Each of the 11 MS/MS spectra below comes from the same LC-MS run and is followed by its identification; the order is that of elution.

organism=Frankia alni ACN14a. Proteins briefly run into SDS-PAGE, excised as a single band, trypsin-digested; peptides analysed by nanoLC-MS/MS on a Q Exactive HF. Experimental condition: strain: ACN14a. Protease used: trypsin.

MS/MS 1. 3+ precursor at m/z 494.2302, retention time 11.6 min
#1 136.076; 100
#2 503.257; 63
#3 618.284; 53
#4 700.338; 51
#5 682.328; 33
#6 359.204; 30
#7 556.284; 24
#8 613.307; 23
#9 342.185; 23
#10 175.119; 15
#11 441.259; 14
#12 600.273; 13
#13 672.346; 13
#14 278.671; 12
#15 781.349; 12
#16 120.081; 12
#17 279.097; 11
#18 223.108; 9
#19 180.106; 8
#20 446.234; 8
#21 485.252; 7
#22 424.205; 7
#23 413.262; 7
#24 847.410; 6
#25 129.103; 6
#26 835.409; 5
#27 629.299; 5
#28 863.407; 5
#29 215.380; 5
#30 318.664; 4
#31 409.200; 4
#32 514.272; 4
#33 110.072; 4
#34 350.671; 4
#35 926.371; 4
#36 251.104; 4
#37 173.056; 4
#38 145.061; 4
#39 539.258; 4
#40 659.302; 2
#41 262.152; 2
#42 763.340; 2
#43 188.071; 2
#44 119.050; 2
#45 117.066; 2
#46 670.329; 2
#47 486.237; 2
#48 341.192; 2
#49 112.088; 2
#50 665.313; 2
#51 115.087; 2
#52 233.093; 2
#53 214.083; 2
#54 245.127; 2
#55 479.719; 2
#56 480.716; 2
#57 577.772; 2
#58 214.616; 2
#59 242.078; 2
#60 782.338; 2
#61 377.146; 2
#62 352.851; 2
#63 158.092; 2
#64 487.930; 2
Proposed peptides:
#1 RGQVDGSYDGSPSR (0.99)
Annotation:
Imm-R-NH3 112.09
int(GS-CO) 117.07
Imm-Y 136.08
int(GS) 145.06
y1-NH3 158.09
int(DG) 173.06
y1 175.12
y3^2 180.11
y4-H2O^2 214.62
int(SY-CO) 223.11
int(SY-H2O) 233.09
y2-NH3 245.13
int(SY) 251.10
y2 262.15
int(YD) 279.10
y3-H2O 341.19
b3 342.19
b7^2 350.67
y3 359.20
a4 413.26
b4 441.26
y4 446.23
b9-H2O^2 480.72
y5-H2O 485.25
y5-NH3 486.24
y5 503.26
b5-NH3 539.26
b5 556.28
y6-H2O 600.27
b6 613.31
y6 618.28
a7 672.35
b7-H2O 682.33
b7 700.34
y7-H2O 763.34
y7 781.35
a8 835.41
b8 863.41

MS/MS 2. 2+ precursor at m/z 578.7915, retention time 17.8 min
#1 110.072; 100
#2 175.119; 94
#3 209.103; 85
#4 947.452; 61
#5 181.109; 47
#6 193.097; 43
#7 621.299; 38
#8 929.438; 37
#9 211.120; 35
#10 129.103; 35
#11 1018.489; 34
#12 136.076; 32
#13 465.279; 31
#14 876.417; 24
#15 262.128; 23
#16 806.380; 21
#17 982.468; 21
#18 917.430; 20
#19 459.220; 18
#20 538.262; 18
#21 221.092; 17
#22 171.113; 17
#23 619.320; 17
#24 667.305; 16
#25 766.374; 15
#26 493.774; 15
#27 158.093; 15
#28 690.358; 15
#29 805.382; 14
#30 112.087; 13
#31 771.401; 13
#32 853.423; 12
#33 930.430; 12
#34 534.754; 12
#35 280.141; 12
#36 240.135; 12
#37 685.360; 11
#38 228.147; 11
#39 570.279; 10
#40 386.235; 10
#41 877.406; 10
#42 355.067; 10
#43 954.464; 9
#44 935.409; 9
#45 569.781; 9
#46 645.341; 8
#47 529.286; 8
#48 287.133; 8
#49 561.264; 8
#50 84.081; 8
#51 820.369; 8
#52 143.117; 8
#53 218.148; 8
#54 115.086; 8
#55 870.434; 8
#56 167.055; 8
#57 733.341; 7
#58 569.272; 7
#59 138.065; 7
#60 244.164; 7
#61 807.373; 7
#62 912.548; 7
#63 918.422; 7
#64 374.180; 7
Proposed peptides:
#1 ARYVEAYER (0.99)
Annotation:
Imm-R-NH3 112.09
Imm-Y 136.08
y1-NH3 158.09
y1 175.12
b2-NH3 211.12
b2 228.15
y2-NH3 287.13
b3-NH3 374.18
y4 538.26
precursor-H2O^2 569.78
precursor-NH3^2 570.28
b5 619.32
y5 667.31
b6 690.36
y6 766.37
b7 853.42
y7 929.44
a8 954.46
b8 982.47

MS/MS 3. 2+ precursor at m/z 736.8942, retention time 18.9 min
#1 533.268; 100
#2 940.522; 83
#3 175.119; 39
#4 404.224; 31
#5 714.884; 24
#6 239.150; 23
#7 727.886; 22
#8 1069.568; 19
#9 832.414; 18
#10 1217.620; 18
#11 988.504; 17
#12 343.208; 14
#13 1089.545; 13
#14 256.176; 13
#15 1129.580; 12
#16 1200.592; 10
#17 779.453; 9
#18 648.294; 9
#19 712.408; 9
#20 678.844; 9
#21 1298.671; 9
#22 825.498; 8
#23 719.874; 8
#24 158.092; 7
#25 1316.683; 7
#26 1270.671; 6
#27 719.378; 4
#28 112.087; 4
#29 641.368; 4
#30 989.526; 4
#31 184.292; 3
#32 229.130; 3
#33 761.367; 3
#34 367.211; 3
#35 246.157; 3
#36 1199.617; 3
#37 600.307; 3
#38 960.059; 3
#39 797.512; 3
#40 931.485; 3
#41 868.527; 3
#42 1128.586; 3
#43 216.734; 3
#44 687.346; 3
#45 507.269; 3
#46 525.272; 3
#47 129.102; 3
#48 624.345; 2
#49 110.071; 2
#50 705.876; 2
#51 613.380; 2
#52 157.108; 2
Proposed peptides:
#1 VRQTGVAIDEGTAR (0.99)
Annotation:
Imm-R-NH3 112.09
y1-H2O 157.11
y1-NH3 158.09
y1 175.12
y2-NH3 229.13
b2-NH3 239.15
y2 246.16
b2 256.18
b3-NH3 367.21
y4 404.22
b5-NH3 525.27
y5 533.27
y12-H2O^2 600.31
a6 613.38
b6-NH3 624.35
b6 641.37
y6 648.29
y13-NH3^2 678.84
b7 712.41
precursor-H2O^2 727.89
y7 761.37
b8 825.50
y8 832.41
y9 931.49
b9 940.52
y10 988.50
b10 1069.57
y11 1089.55
y12-H2O 1199.62
y12-NH3 1200.59
y12 1217.62
a13 1270.67
b13 1298.67

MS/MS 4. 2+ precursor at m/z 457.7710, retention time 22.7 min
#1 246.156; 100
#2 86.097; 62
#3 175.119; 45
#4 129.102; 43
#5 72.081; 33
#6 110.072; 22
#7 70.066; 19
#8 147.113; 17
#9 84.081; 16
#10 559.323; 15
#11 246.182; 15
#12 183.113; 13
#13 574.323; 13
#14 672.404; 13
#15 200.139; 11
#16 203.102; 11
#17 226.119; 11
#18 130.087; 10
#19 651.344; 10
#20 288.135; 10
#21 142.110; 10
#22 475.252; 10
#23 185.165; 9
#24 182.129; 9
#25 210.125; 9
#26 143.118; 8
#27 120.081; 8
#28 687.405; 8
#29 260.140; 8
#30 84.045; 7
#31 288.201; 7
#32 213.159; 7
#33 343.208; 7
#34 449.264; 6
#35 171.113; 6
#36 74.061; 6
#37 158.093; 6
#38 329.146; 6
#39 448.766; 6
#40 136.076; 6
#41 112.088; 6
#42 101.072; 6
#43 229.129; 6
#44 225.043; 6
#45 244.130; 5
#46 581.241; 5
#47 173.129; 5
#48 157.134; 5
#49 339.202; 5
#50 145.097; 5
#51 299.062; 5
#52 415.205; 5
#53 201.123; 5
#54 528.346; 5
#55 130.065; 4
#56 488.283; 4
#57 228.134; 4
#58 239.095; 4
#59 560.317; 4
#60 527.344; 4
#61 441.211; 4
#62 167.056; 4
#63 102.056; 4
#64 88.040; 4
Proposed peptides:
#1 QVIVNDVK (0.99)
Annotation:
Imm-V 72.08
Imm-Q-NH3 84.05
Imm-K-NH3 84.08
Imm-L/I 86.10
Imm-D 88.04
a1 101.07
y1-H2O 129.10
y1-NH3 130.09
y1 147.11
a2 200.14
b2-H2O 210.13
b2 228.13
y2 246.18
int(VND) 329.15
precursor-H2O^2 448.77
precursor-H2O^2+i 449.26
y4 475.25
y5 574.32
b6-H2O 651.34
y6 687.41

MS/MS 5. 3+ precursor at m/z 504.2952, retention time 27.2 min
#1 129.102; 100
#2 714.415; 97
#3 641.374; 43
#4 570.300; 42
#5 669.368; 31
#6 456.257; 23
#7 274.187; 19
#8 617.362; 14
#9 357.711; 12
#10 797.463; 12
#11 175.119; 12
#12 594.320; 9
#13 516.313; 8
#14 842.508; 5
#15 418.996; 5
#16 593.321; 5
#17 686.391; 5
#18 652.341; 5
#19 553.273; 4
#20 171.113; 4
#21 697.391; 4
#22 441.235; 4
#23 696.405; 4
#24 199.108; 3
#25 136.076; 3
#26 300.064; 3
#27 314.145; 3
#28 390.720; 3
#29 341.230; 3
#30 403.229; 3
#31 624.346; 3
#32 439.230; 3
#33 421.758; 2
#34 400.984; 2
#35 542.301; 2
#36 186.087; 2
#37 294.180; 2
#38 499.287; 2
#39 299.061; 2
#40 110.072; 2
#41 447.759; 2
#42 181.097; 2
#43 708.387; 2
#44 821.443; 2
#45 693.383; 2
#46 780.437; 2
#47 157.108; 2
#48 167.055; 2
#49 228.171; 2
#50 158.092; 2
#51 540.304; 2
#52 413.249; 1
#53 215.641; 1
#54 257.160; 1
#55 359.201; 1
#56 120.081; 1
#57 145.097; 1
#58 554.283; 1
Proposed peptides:
#1 RALDNVKPTLEVR (0.99)
Annotation:
y1-H2O 157.11
y1-NH3 158.09
int(PT-CO) 171.11
y1 175.12
int(PT-H2O) 181.10
int(PT) 199.11
int(VK) 228.17
y2-NH3 257.16
y2 274.19
b3 341.23
y6^2 357.71
b7-NH3^2 390.72
y3 403.23
y7-NH3^2 413.25
y7^2 421.76
b4-NH3 439.23
int(PTLE) 441.24
b8^2 447.76
b4 456.26
y4-NH3 499.29
y4 516.31
int(PTLEV) 540.30
a5 542.30
b5-NH3 553.27
b5 570.30
y5 617.36
a6 641.37
b6-NH3 652.34
b6 669.37
y6-H2O 696.41
y6-NH3 697.39
y6 714.42
b7-NH3 780.44
b7 797.46
y7 842.51

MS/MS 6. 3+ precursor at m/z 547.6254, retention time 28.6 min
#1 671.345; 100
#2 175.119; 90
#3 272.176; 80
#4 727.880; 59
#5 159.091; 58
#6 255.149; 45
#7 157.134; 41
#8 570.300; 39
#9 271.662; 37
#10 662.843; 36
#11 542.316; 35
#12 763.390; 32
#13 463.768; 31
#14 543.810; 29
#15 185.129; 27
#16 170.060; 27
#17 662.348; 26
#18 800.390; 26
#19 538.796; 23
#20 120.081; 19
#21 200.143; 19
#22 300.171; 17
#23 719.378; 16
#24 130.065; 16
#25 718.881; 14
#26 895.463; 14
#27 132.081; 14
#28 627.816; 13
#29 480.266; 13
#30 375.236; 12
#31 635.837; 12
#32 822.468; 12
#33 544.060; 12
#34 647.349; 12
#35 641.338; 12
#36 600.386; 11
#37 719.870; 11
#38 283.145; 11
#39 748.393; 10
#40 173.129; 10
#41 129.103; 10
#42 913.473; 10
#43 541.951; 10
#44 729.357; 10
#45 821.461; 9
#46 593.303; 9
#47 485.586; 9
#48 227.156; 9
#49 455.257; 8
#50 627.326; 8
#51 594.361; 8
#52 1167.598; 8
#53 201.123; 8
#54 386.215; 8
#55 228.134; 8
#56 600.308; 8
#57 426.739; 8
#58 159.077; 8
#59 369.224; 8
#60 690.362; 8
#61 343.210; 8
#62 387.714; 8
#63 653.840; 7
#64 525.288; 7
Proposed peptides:
#1 WLAAGTDLRDPNRR (0.90)
Annotation:
int(LA-CO) 157.13
int(GT) 159.08
Imm-W 159.09
y1 175.12
int(LA) 185.13
y4^2 271.66
a2 272.18
b2 300.17
a3 343.21
y7-NH3^2 455.26
y7^2 463.77
y4-NH3 525.29
precursor-NH3^3 541.95
y4 542.32
y11-NH3^2 627.33
y11^2 635.84
y12-H2O^2 662.35
y12-NH3^2 662.84
y13-NH3^2 719.38

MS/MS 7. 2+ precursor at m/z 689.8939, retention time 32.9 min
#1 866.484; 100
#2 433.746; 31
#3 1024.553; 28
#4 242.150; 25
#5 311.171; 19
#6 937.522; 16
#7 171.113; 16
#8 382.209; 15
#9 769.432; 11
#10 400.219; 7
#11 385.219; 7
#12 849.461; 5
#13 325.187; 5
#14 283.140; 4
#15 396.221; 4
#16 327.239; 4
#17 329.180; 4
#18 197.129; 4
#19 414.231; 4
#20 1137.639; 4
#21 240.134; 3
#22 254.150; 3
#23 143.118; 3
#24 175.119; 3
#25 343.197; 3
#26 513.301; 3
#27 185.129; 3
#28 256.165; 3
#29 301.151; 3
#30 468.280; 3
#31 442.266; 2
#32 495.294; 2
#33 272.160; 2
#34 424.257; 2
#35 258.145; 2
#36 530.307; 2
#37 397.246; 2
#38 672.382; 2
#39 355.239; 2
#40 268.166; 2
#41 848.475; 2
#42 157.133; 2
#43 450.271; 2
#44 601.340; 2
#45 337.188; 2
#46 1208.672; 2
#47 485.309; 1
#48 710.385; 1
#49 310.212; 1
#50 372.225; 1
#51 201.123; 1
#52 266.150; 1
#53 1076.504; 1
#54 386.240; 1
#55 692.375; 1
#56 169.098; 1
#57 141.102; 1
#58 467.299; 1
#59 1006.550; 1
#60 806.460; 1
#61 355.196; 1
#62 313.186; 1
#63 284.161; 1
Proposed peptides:
#1 VAALSAPPAAGVQAR (0.99)
Annotation:
int(AP-CO) 141.10
a2 143.12
int(AL-CO) 157.13
int(AP) 169.10
b2 171.11
y1 175.12
int(AL) 185.13
int(LS) 201.12
int(PAA) 240.13
b3 242.15
int(ALS-H2O) 254.15
int(AAL) 256.17
int(APP) 266.15
int(ALS) 272.16
int(APPA) 337.19
int(AALS) 343.20
y8^2 385.22
int(PAAGV) 396.22
b5-H2O 424.26
y9^2 433.75
b5 442.27
a6 485.31
b6-H2O 495.29
b6 513.30
y5 530.31
y6 601.34
y7 672.38
y8 769.43
y9-NH3 849.46
y9 866.48
y10 937.52
y11-H2O 1006.55
y11 1024.55
y12 1137.64
y13 1208.67

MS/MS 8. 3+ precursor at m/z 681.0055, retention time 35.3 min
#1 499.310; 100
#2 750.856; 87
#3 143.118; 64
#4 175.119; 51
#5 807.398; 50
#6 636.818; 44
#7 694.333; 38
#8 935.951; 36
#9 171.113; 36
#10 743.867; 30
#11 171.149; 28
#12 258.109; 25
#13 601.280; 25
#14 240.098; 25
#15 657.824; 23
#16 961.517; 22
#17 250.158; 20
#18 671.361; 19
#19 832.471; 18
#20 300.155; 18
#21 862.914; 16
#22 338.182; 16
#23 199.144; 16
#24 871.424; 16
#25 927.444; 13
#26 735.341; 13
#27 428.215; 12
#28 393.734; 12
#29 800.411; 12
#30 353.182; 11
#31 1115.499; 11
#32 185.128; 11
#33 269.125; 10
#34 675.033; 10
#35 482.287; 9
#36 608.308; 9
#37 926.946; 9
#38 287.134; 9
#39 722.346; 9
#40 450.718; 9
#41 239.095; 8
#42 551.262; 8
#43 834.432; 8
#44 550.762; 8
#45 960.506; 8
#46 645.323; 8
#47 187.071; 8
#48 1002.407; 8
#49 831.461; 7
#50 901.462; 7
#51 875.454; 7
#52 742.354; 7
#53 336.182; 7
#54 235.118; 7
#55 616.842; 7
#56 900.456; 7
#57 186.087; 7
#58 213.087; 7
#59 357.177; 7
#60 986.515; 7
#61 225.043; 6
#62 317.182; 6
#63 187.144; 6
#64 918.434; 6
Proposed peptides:
#1 AVEQLGELTAEGGDGDPARR (0.99)
Annotation:
a2 143.12
b2 171.11
y1 175.12
int(GE) 187.07
int(DP) 213.09
int(EQ-H2O) 240.10
y4^2 250.16
int(EQ) 258.11
b3 300.16
y6^2 336.18
int(VEQ) 357.18
b4 428.22
y9^2 450.72
y4-NH3 482.29
y4 499.31
y11^2 550.76
y11^2+i 551.26
y12^2 601.28
y13^2 657.82
y6 671.36
y14^2 722.35
y15^2 750.86
y16^2 807.40
y17-NH3^2 862.91
y17^2 871.42
y18-H2O^2 926.95
y18-NH3^2 927.44
y18^2 935.95

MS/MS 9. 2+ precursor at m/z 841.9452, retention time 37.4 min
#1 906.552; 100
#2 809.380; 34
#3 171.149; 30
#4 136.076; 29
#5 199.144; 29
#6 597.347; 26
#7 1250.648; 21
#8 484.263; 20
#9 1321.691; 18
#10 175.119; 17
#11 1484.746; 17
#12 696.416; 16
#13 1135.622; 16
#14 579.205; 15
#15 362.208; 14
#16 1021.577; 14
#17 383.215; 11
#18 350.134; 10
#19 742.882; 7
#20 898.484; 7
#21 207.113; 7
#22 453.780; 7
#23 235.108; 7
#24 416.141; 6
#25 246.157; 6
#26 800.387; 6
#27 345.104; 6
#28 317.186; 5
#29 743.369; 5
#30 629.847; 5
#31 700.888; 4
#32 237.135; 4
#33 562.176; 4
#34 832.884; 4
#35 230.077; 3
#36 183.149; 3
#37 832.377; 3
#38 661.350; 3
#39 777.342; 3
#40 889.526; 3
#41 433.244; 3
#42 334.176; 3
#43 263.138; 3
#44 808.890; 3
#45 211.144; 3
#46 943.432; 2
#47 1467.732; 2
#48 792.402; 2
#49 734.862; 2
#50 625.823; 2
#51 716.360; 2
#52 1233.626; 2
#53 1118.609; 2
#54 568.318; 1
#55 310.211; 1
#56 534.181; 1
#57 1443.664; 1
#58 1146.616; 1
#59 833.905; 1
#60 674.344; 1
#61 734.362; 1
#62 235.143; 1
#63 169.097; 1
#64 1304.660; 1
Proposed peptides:
#1 VVYADNDPIVLTHAR (0.99)
Annotation:
Imm-Y 136.08
a2 171.15
y1 175.12
int(PI-CO) 183.15
b2 199.14
int(YA-CO) 207.11
int(PI) 211.14
int(DN) 230.08
int(YA) 235.11
int(VY-CO) 235.14
y2 246.16
int(VY) 263.14
int(PIV) 310.21
int(VYA) 334.18
int(DND) 345.10
int(YAD) 350.13
b3 362.21
y3 383.22
int(ADND) 416.14
b4 433.24
y8^2 453.78
y4 484.26
y10^2 568.32
y5 597.35
y11^2 625.82
y12^2 661.35
y6 696.42
y13-NH3^2 734.36
y13^2 742.88
b7 777.34
y8-NH3 889.53
y8 906.55
y9 1021.58
y10 1135.62
y11-NH3 1233.63
y11 1250.65
y12-NH3 1304.66
y12 1321.69
y13-NH3 1467.73
y13 1484.75

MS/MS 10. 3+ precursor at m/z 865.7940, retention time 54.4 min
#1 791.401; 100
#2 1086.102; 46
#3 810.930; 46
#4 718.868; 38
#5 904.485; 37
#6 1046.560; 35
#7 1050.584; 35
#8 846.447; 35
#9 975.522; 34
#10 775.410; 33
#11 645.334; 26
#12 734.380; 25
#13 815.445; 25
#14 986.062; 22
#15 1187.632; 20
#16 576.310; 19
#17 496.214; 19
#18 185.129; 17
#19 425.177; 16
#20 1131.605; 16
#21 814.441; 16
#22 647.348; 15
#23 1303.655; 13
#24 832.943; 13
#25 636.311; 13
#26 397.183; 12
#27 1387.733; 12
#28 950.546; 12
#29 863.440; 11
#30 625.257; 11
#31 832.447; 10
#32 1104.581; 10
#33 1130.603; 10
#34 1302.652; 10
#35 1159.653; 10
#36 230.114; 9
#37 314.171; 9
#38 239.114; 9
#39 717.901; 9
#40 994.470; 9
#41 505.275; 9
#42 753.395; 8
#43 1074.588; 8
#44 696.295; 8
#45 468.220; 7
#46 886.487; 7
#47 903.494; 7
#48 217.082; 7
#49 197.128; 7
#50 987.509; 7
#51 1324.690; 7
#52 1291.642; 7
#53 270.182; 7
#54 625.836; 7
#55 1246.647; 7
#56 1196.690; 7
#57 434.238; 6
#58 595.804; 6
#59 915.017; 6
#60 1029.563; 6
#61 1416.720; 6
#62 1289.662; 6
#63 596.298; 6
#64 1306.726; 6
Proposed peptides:
#1 ADTHAEAAARPVVFLAALGSAAASTAR (0.99)
Annotation:
int(LA) 185.13
int(PV) 197.13
int(SAA) 230.11
int(TH) 239.11
a4 397.18
b4 425.18
y4 434.24
a5 468.22
b5 496.21
y5 505.28
y6 576.31
b12^2 595.80
b6 625.26
b13^2 645.33
y7 647.35
b7 696.30
b14^2 718.87
y8 734.38
b15^2 775.41
y9 791.40
b16^2 810.93
b17^2 846.45
y10 904.49
y19^2 915.02
y20^2 950.55
y11 975.52
y21^2 986.06
b10 994.47
y12 1046.56
y22^2 1050.58
y23^2 1086.10
y13 1159.65
b13 1289.66
Further peaks fit a co-eluting peptide: SEIFTTAEDSQPSVQIQVFQGER, charge 3, m/z 866.09; its peaks: b2 217.08, y5 636.31, y7 863.44, y9 1104.58, y12 1387.73

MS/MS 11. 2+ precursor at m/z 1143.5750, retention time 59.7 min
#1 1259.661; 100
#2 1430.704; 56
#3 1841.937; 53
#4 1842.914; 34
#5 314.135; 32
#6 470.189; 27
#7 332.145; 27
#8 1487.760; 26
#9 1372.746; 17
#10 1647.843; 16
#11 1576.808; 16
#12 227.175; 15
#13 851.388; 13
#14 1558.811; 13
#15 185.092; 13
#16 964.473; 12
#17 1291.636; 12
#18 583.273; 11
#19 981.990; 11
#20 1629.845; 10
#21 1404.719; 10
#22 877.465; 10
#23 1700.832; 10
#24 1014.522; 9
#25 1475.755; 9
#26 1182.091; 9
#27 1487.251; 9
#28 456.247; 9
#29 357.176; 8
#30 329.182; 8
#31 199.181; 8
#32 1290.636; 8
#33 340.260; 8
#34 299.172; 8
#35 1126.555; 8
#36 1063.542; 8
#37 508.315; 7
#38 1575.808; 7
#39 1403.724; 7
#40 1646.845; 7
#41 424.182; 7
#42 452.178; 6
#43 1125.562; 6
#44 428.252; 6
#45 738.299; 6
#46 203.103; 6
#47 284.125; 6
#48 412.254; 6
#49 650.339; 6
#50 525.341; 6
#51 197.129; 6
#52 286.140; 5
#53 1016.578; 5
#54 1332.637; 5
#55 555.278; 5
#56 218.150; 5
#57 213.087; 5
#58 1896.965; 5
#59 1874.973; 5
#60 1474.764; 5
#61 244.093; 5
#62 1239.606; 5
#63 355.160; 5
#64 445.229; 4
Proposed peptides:
#1 TTEIPDAADIPVVILC(cam)GGMGTR (0.99)
Annotation:
b2-H2O 185.09
int(PV) 197.13
b2 203.10
int(PD) 213.09
int(PDA) 284.13
b3-H2O 314.14
b3 332.15
int(PDAA) 355.16
b4 445.23
int(PDAAD) 470.19
int(PDAADI) 583.27
y7 738.30
y8 851.39
y9 964.47
y10 1063.54
y12 1259.66
y13 1372.75
y14 1487.76
y15 1558.81
y16 1629.85
y18 1841.94
Further peaks fit a co-eluting peptide: LLLANLATALFEHGGITTTEAK, charge 2, m/z 1142.63; its peaks: y2 218.15, b2 227.18, b3 340.26, b5 525.34, y6 650.34, y9 877.47, y10 1014.52, y12 1290.64, y13 1403.72, y14 1474.76, y15 1575.81, y16 1646.85